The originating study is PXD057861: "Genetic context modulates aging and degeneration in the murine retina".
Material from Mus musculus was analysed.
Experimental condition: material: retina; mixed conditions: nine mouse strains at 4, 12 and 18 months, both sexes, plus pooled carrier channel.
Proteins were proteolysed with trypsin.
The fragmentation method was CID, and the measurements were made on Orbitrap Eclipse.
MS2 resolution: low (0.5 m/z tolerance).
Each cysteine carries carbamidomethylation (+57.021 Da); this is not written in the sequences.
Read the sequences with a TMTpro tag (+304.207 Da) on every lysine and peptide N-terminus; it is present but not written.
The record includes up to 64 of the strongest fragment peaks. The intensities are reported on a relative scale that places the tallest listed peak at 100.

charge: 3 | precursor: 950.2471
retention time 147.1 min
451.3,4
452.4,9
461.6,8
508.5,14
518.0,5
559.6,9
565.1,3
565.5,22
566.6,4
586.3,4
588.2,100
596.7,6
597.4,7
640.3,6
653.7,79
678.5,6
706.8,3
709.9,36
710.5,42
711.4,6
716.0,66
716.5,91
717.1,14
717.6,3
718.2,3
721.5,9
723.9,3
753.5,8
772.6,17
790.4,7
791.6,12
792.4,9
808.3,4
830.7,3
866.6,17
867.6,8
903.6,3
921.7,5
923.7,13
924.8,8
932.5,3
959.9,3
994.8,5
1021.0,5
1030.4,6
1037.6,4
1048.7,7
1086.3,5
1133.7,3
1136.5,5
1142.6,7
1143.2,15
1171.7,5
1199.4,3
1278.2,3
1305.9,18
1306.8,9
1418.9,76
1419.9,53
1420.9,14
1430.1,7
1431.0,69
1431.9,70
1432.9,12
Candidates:
1) TTTLSILTGLLPPTSGTVLIGGK, 99%
PTMs: only the fixed ones | Elemental formula: C117[13C]14H228N26[15N]4O38 | Theoretical neutral mass: 2847.7182 Da | Mass error: +0.4 ppm | Species: Mus musculus | Stretches of unproven order: T1-L4, S5-I6, L7-L10, P12-S15, G16-V18
Fragment matches: b(10)(2+) 653.7, b(11) 1418.9, y(12) isotope 1431.9, y(12) 1431.0, y(12)(2+) 716.0, b(11) isotope 1419.9, b(11)(2+) 709.9, y(3) 565.5, b(10) 1305.9, y(13)(2+) 772.6, b(20)(2+) 1143.2, y(2) 508.5, y(5) 791.6, b(10) isotope 1306.8, b(4) 721.5, b(6)(2+) 461.6, y(8) 1048.7, y(4) 678.5, b(6) 921.7, b(19)(2+) 1086.3, y(1) 451.3, y(3) isotope 566.6, b(6)-H2O 903.6